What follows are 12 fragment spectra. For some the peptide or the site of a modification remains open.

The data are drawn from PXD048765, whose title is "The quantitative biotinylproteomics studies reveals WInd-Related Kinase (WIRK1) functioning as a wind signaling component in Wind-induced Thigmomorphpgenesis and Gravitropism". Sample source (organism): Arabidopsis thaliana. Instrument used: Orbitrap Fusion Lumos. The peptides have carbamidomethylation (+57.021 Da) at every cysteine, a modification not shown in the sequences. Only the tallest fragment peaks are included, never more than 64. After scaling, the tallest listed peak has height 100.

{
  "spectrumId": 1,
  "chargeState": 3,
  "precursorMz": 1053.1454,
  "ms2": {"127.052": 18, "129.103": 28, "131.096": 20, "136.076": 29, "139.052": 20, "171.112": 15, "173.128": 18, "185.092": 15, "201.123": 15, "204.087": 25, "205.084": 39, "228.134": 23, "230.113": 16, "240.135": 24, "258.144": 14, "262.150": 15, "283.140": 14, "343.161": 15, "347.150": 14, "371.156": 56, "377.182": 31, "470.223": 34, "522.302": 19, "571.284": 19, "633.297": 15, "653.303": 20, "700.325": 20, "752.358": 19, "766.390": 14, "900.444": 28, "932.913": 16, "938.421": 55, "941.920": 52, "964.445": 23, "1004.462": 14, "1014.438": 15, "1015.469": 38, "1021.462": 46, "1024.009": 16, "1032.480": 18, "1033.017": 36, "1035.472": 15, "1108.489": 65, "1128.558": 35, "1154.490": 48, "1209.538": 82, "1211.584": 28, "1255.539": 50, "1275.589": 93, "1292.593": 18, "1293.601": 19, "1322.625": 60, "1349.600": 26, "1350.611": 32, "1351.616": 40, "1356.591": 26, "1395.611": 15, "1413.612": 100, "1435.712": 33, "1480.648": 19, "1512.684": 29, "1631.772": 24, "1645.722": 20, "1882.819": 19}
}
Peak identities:
y2 262.150
y4 522.302
y6 752.358
y8 938.421
y10 1154.490
y11 1255.539
y12 1356.591
y13 1413.612
y14 1512.684
y18 1882.819
y18 2+ 941.920
b5 571.284
b6 700.325
b8 900.444
b9 1015.469
b10 1128.558
b11 1275.589
b15 1645.722
y13-H2O 1395.611
y18-H2O 2+ 932.913
b11-CH4SO 1211.584
int(VGT-H2O) 240.135
int(VGT) 258.144
int(NVE) 343.161
int(PSGE) 371.156
int(PSGEV) 470.223
Proposed peptide: KNDNVESLDLM(+15.99)PSGEVGTTTDGEDDLFSR [0.99]
Molecular formula: C129H205N35O55S
Error: +3.3 ppm
Backbone bonds with an ion: 15 of 28

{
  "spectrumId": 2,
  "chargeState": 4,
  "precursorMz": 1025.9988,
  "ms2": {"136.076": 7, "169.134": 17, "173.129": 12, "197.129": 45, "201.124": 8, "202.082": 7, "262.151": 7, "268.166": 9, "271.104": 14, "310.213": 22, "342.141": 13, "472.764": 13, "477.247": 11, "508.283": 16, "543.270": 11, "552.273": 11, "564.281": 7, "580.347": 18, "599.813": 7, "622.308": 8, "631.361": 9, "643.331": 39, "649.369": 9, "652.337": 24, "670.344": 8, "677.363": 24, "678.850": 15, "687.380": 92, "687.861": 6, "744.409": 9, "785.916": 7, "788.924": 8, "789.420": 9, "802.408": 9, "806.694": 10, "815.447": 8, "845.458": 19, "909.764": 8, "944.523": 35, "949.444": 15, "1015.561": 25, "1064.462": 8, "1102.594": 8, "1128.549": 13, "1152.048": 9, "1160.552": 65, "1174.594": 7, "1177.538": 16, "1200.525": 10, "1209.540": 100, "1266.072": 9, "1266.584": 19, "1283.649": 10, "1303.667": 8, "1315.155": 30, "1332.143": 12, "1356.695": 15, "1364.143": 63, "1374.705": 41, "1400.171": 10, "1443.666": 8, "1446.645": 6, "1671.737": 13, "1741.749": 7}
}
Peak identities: no assignments
Proposed peptide: not identified

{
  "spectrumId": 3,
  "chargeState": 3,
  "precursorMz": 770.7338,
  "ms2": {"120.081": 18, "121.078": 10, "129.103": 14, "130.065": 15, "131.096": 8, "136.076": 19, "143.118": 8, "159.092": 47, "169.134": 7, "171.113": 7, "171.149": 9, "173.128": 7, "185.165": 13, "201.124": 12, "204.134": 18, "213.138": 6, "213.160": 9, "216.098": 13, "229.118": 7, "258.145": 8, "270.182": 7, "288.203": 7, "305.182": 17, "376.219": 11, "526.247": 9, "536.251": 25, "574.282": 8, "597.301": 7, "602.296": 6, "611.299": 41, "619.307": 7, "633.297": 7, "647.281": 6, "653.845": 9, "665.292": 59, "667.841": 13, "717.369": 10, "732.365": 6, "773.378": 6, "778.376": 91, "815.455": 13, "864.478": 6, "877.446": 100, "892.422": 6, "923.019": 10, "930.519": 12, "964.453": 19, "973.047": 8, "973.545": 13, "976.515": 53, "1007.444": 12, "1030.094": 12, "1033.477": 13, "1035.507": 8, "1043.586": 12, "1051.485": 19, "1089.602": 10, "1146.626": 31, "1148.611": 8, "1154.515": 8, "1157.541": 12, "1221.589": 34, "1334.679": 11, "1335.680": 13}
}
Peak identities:
y2 204.134
y3 305.182
y4 376.219
y5 536.251
y8 877.446
y9 976.515
y10 1089.602
y11 1146.626
b6 665.292
b7 778.376
b8 964.453
b9 1051.485
b9 2+ 526.247
b11 1221.589
b11 2+ 611.299
b12 1334.679
b12 2+ 667.841
b13 2+ 717.369
y1-H2O 129.103
b6-H2O 647.281
b9-H2O 1033.477
b11-H2O 2+ 602.296
int(LG-CO) 143.118
int(LG) 171.113
int(SL-CO) 173.128
int(LV-CO) 185.165
int(SL) 201.124
int(LV) 213.160
int(DI) 229.118
int(SLG) 258.145
int(GLV) 270.182
imm. Y 136.076
imm. W 159.092
b12 M+1 1335.680
Proposed peptide: YGNKSDIWSLGLVVLECATGK [0.99]
Molecular formula: C103H164N26O32S
Error: +3.0 ppm
Backbone bonds with an ion: 12 of 20
From protein: Mitogen-activated protein kinase kinase 2 (MKK2, Q9S7U9)
Position in protein: 244-264
Species: Arabidopsis thaliana

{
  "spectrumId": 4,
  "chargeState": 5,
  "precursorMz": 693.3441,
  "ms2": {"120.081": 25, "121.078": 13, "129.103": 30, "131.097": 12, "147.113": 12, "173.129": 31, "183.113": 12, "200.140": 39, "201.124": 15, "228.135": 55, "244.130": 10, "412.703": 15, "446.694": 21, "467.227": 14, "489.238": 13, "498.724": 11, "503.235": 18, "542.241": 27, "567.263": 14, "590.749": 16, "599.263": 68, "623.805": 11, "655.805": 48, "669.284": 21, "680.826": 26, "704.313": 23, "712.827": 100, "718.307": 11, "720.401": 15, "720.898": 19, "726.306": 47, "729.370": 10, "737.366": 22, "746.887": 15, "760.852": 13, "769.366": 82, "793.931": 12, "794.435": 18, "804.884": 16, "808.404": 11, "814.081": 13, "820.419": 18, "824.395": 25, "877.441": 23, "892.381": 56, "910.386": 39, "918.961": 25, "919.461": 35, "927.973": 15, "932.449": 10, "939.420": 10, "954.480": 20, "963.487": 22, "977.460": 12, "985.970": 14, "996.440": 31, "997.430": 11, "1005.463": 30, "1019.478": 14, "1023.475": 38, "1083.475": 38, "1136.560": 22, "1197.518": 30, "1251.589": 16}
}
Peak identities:
y1 147.113
y6 737.366
y7 824.395
y7 2+ 412.703
y8 939.420
y9 996.440
y9 2+ 498.724
y10 1083.475
y10 2+ 542.241
y11 1197.518
y11 2+ 599.263
y12 2+ 655.805
y13 2+ 712.827
y14 2+ 769.366
y15 2+ 804.884
y18 2+ 985.970
y22 3+ 814.081
b2 201.124
b4 467.227
b6 669.284
b7 726.306
b9 910.386
b10 1023.475
b11 1136.560
b12 1251.589
b14 2+ 746.887
b15 2+ 820.419
b16 2+ 877.441
b17 2+ 927.973
b18 2+ 963.487
y1-H2O 129.103
y9-CH4SO 932.449
y10-CH4SO 1019.478
y11-CH4SO 2+ 567.263
y11-NH3 2+ 590.749
y12-CH4SO 2+ 623.805
y13-CH4SO 2+ 680.826
y13-NH3 2+ 704.313
y14-NH3 2+ 760.852
y18-NH3 2+ 977.460
b2-H2O 183.113
b9-H2O 892.381
b9-H2O 2+ 446.694
b10-H2O 1005.463
b10-H2O 2+ 503.235
b17-H2O 2+ 918.961
b17-NH3 2+ 919.461
b18-H2O 2+ 954.480
a2 173.129
int(IN-CO) 200.140
int(IN) 228.135
int(DK) 244.130
imm. F 120.081
y9 M+1 997.430
Proposed peptide: SLEHSDGPSILDKIFNTAINLNSGDSSNM(+15.99)NKK [0.99]
Molecular formula: C145H236N42O54S
Error: +3.1 ppm
Backbone bonds with an ion: 22 of 31

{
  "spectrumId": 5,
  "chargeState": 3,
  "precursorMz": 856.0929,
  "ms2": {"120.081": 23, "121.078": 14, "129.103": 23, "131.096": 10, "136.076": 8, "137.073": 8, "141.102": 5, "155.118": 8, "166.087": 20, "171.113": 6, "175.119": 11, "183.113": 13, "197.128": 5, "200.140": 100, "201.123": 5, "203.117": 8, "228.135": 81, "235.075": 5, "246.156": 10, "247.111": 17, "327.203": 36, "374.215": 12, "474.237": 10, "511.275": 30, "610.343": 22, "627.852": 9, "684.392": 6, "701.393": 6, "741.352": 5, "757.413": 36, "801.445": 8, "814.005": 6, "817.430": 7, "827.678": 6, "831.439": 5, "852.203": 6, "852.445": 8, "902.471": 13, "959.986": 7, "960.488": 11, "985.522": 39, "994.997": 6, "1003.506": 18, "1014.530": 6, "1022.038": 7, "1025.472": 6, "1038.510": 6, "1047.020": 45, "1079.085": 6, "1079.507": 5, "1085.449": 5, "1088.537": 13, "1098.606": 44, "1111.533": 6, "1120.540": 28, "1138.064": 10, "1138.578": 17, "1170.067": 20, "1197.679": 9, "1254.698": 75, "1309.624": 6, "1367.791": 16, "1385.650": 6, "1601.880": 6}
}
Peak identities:
y1 175.119
y2 246.156
y3 374.215
y4 511.275
y5 610.343
y6 757.413
y8 985.522
y9 1098.606
y10 1197.679
y11 1254.698
y11 2+ 627.852
y12 1367.791
y12 2+ 684.392
y14 1601.880
y14 2+ 801.445
y16 2+ 902.471
y17 2+ 959.986
y18 2+ 1003.506
y19 2+ 1047.020
y20 2+ 1120.540
y21 2+ 1170.067
b2 228.135
b3 327.203
b4 474.237
y18-NH3 2+ 994.997
y19-NH3 2+ 1038.510
y20-CH4SO 2+ 1088.537
y20-H2O 2+ 1111.533
y21-CH4SO 2+ 1138.064
a2 200.140
int(IG) 171.113
int(M(+15.99)S) 235.075
int(VM(+15.99)) 247.111
imm. F 120.081
y17 2+ M+1 960.488
y21-CH4SO 2+ M+1 1138.578
Proposed peptide: NIVM(+15.99)SSDSDSFIGVLEVFVHQAR [0.99]
Molecular formula: C112H176N30O37S
Error: +1.4 ppm
Backbone bonds with an ion: 18 of 22

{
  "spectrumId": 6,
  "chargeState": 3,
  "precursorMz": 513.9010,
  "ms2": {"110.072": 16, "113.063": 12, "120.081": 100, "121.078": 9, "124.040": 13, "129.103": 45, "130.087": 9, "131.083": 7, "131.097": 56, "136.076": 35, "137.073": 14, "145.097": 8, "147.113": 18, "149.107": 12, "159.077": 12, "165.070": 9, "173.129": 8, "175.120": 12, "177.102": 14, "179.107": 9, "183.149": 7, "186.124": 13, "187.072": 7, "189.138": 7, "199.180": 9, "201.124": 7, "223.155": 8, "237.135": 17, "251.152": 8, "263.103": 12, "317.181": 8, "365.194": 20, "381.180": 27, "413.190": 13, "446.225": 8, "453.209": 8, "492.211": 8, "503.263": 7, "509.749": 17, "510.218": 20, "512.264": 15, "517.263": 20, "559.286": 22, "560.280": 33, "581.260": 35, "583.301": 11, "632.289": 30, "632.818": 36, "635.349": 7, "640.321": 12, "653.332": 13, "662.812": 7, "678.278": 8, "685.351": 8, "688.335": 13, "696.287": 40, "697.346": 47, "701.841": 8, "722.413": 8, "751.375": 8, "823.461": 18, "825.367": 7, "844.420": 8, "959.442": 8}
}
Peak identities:
y1 147.113
y3 381.180
y4 510.218
y5 581.260
y6 696.287
b2 237.135
b3 365.194
b4 512.264
b5 583.301
b6 640.321
b7 697.346
b9 959.442
y1-H2O 129.103
y1-NH3 130.087
y3-CH4SO 317.181
y4-CH4SO 446.225
y4-H2O 492.211
y5-CH4SO 517.263
y6-CH4SO 632.289
y6-H2O 678.278
int(DA-CO) 159.077
int(DA) 187.072
int(FD) 263.103
int(HQF) 413.190
imm. H 110.072
imm. F 120.081
Proposed peptide: VHQFAGGFDAESM(+15.99)K [0.99]
Molecular formula: C67H98N18O22S
Error: -0.8 ppm
Backbone bonds with an ion: 11 of 13
From protein: Protein CHUP1, chloroplastic (CHUP1, Q9LI74)
Position in protein: 960-973
Species: Arabidopsis thaliana

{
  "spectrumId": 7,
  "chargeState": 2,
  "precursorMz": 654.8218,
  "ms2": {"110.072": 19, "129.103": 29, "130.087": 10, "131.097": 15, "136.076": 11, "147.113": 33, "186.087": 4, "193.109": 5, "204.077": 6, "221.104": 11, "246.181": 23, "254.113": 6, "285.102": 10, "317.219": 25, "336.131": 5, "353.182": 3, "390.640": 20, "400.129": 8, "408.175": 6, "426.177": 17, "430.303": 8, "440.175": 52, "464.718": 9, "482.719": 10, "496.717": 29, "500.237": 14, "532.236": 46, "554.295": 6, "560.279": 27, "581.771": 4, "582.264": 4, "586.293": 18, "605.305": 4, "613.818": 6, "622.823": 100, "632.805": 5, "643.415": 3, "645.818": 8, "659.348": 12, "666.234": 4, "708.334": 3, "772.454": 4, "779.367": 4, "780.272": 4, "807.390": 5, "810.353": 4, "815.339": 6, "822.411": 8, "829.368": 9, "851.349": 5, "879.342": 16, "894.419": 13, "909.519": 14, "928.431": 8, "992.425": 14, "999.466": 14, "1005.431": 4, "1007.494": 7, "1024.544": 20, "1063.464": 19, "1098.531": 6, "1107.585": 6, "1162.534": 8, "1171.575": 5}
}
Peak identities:
y1 147.113
y2 246.181
y3 317.219
y4 430.303
y6 643.415
y7 772.454
y8 909.519
y9 1024.544
y10 1171.575
y10 2+ 586.293
b2 285.102
b3 400.129
b5 666.234
b6 780.272
b6 2+ 390.640
b7 879.342
b7 2+ 440.175
b8 992.425
b8 2+ 496.717
b9 1063.464
b9 2+ 532.236
b10 1162.534
b10 2+ 581.771
y1-H2O 129.103
y1-NH3 130.087
y10-CH4SO 1107.585
y10-CH4SO 2+ 554.295
b2-CH4SO 221.104
b3-CH4SO 336.131
b7-CH4SO 815.339
b8-CH4SO 928.431
b9-CH4SO 999.466
b10-CH4SO 1098.531
a7 851.349
precursor-CH4SO 2+ 622.823
precursor-H2O 2+ 645.818
imm. H 110.072
b10 2+ M+1 582.264
Proposed peptide: HM(+15.99)DHENVIAVK [0.99]
Molecular formula: C55H89N17O18S
Error: -0.1 ppm
Backbone bonds with an ion: 10 of 10
From protein: Mitogen-activated protein kinase 4 (MPK4, Q39024)
Position in protein: 96-106
Species: Arabidopsis thaliana

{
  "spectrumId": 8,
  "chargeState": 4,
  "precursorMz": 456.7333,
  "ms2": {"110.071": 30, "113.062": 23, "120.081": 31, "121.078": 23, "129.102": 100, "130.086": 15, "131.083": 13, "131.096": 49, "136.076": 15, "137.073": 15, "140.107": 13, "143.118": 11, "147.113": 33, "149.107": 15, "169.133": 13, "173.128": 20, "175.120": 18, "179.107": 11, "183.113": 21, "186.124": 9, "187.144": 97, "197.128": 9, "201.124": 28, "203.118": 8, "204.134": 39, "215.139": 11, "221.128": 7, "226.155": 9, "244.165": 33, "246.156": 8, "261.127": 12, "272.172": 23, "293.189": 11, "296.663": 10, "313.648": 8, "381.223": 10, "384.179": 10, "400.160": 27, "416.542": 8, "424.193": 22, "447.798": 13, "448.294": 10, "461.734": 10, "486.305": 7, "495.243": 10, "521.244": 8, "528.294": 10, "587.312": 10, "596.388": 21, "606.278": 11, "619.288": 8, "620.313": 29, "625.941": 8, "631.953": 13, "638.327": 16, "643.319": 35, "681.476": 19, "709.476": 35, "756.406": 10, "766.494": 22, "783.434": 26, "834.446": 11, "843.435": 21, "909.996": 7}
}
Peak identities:
y1 147.113
y2 244.165
y3 381.223
y4 528.294
y5 643.319
y6 756.406
y7 843.435
b2 215.139
b7 638.327
b9 834.446
y1-H2O 129.102
y1-NH3 130.086
y2-H2O 226.155
y5-NH3 2+ 313.648
b2-H2O 197.128
b7-H2O 620.313
a2 187.144
int(DFH) 400.160
imm. H 110.071
imm. F 120.081
Proposed peptide: TISGHAAPVM(+15.99)SIDFHPK [0.99]
Molecular formula: C81H126N22O24S
Error: +0.3 ppm
Backbone bonds with an ion: 10 of 16
From protein: Transcriptional corepressor LEUNIG_HOMOLOG (LUH, O48847)
Position in protein: 590-606
Species: Arabidopsis thaliana

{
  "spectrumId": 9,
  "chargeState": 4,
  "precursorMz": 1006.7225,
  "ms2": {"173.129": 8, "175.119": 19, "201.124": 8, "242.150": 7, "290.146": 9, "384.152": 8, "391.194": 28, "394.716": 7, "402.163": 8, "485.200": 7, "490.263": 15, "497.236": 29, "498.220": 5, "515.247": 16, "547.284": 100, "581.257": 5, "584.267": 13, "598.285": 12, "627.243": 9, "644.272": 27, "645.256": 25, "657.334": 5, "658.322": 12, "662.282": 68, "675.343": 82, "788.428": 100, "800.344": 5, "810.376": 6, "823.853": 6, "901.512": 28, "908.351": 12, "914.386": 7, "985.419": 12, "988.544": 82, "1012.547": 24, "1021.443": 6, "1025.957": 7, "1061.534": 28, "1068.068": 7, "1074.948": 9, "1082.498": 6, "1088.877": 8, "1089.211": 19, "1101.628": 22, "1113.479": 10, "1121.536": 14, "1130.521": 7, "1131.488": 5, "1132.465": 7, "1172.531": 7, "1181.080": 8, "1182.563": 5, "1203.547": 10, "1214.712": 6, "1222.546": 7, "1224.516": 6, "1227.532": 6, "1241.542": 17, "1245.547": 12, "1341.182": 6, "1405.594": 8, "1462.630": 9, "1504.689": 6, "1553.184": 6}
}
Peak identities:
y1 175.119
y2 290.146
y3 391.194
y4 490.263
y5 547.284
y6 675.343
y7 788.428
y7 2+ 394.716
y8 901.512
y9 988.544
y10 1101.628
y11 1214.712
y19 2+ 1061.534
y31 3+ 1121.536
b4 402.163
b5 515.247
b6 662.282
b12 1245.547
b26 2+ 1405.594
y6-H2O 657.334
y6-NH3 658.322
y19-H3PO4 2+ 1012.547
y21-NH3 2+ 1181.080
y25-H3PO4 2+ 1341.182
b4-H2O 384.152
b5-H2O 497.236
b5-NH3 498.220
b6-CH4SO 598.285
b6-H2O 644.272
b6-NH3 645.256
b12-H2O 1227.532
b29-H2O 2+ 1553.184
int(LS-CO) 173.129
int(LS) 201.124
int(LQ) 242.150
int(PGSEN) 485.200
int(PGSENV) 584.267
Proposed peptide: ESANLM(+15.99)PGSENVSENAQQPTRS(+79.97)PSSDLLSILQGVTDR [0.50]; else ESANLM(+15.99)PGSENVSENAQQPTRSPS(+79.97)SDLLSILQGVTDR [0.15]; else ESANLM(+15.99)PGSENVSENAQQPTRSPSS(+79.97)DLLSILQGVTDR [0.15]
The site of the modification is ambiguous.
From protein: Protein ESSENTIAL FOR POTEXVIRUS ACCUMULATION 1 (EXA1, Q9FMM3)
Position in protein: 728-764
Species: Arabidopsis thaliana

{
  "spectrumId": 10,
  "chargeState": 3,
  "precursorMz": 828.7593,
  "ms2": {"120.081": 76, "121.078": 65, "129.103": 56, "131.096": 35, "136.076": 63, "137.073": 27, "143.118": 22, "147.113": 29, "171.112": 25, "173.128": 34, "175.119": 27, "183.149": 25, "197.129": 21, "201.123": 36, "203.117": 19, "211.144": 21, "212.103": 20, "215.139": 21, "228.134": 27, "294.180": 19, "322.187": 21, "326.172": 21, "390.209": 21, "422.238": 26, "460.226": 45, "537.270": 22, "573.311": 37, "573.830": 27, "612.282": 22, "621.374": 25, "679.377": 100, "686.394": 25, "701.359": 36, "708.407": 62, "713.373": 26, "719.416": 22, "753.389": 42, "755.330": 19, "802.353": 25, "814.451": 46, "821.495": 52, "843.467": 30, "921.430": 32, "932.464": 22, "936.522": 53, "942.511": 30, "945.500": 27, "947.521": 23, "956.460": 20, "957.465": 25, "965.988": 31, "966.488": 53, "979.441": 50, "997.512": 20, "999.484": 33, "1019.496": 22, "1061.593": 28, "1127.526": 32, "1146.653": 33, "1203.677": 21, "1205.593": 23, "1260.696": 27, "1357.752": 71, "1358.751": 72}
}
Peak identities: no assignments
Proposed peptide: none found

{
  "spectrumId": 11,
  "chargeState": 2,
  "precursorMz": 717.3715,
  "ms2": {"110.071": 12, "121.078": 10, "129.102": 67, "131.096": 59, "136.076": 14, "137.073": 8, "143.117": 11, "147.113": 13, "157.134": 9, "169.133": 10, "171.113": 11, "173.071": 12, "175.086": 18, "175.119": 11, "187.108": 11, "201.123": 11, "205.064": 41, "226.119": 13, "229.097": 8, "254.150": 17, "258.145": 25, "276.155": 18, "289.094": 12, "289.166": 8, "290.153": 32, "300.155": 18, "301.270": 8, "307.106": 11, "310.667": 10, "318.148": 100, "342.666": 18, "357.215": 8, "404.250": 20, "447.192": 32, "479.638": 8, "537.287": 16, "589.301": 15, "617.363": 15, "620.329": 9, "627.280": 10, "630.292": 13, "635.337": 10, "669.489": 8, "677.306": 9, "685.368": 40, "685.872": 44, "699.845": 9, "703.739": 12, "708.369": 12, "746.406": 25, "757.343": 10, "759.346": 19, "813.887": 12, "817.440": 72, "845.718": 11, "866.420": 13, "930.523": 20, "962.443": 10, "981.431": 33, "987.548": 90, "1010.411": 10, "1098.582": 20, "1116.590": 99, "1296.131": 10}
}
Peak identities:
y1 147.113
y2 276.155
y3 404.250
y5 617.363
y6 746.406
y7 817.440
y8 930.523
y9 987.548
y10 1116.590
b2 205.064
b3 318.148
b4 447.192
y1-H2O 129.102
y2-H2O 258.145
y10-H2O 1098.582
y12-NH3 2+ 635.337
b3-CH4SO 254.150
a3 290.153
precursor-CH4SO 2+ 685.368
precursor-H2O 2+ 708.369
int(GI-CO) 143.117
int(GI) 171.113
int(GIE) 300.155
int(VKE) 357.215
precursor-CH4SO 2+ M+1 685.872
Proposed peptide: M(+15.99)GIEGIAENVKEK [0.99]
Molecular formula: C60H104N16O22S
Error: +3.7 ppm
Backbone bonds with an ion: 10 of 12
From protein: Glutamate decarboxylase 2 (GAD2, Q42472)
Position in protein: 454-466
Species: Arabidopsis thaliana

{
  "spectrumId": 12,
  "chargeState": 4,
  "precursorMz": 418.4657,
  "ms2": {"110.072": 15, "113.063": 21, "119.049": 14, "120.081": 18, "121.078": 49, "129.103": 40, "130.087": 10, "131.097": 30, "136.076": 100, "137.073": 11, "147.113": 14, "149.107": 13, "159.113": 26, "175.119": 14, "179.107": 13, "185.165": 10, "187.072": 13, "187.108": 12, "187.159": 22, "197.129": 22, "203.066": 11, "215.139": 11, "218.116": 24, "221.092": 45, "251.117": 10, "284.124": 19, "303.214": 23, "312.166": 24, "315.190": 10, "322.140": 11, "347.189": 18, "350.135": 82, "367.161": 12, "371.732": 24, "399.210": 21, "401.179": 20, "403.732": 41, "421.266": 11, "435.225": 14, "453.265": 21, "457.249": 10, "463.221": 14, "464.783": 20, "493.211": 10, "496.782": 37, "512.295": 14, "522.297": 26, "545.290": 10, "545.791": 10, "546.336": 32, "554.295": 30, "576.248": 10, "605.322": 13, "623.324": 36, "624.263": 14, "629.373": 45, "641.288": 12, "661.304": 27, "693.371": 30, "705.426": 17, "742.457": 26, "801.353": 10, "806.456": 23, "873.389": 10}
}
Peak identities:
y1 147.113
y2 303.214
y4 546.336
y5 693.371
y5 2+ 347.189
y6 806.456
y6 2+ 403.732
y7 2+ 453.265
y8 2+ 496.782
y9 2+ 554.295
b2 221.092
b3 350.135
b4 463.221
y1-H2O 129.103
y1-NH3 130.087
y5-CH4SO 629.373
y5-CH4SO 2+ 315.190
y6-CH4SO 742.457
y6-CH4SO 2+ 371.732
y7-CH4SO 2+ 421.266
y8-CH4SO 2+ 464.783
y9-CH4SO 2+ 522.297
y9-H2O 2+ 545.290
a3 322.140
a4 435.225
int(SV-CO) 159.113
int(GE) 187.072
int(SV) 187.108
int(IT-H2O) 197.129
int(DS) 203.066
int(IT) 215.139
imm. Y 136.076
y9-H2O 2+ M+1 545.791
Proposed peptide: YGEITDSVIM(+15.99)KDRK [0.99]
Molecular formula: C71H119N19O25S
Error: -0.5 ppm
Backbone bonds with an ion: 11 of 13